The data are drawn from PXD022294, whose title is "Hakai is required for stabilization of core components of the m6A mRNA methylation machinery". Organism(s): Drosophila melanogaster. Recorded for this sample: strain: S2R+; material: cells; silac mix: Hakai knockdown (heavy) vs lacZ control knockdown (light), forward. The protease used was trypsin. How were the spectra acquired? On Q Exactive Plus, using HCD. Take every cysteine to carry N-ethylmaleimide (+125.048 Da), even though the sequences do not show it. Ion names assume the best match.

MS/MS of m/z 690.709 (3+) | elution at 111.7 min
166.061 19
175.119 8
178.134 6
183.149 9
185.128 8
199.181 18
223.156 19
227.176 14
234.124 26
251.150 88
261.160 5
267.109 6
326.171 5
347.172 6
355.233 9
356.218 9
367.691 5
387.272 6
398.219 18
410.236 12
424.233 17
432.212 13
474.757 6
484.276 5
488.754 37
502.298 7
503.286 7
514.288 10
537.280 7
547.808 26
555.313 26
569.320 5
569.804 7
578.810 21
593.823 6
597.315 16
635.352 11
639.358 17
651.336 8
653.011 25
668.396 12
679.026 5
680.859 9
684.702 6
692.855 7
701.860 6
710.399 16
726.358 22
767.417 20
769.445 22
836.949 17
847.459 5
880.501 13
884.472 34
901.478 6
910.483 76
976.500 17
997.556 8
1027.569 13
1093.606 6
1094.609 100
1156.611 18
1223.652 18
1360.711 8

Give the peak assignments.
185.128  y1 +R(+10.01)
355.233  y3 +AV
484.276  y4 +E
555.313  y5 +A
668.396  y6 +L
769.445  y7 +T
884.472  y8 +D
997.556  y9 +I
1094.609  y10 +P
547.808  y10^2
1223.652  y11 +E
1360.711  y12 +H
680.859  y12^2
836.949  y15^2 +AQL
910.483  y16^2 +F
653.011  y17^3 +H
251.150  b2 +LH
398.219  b3 +F
597.315  b5 +AQ
710.399  b6 +L
847.459  b7 +H
424.233  b7^2
976.500  b8 +E
488.754  b8^2
537.280  b9^2 +P
593.823  b10^2 +I
651.336  b11^2 +D
701.860  b12^2 +T
901.478  y16-H2O^2
692.855  b12-H2O^2
223.156  a2
569.320  a5
684.702  prec-H2O^3
267.109  int. HE
326.171  int. PID
347.172  int. FAQ

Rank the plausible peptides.
LHFAQLHEPIDTLAEAVR(+10.01)
Confidence in the match: 0.99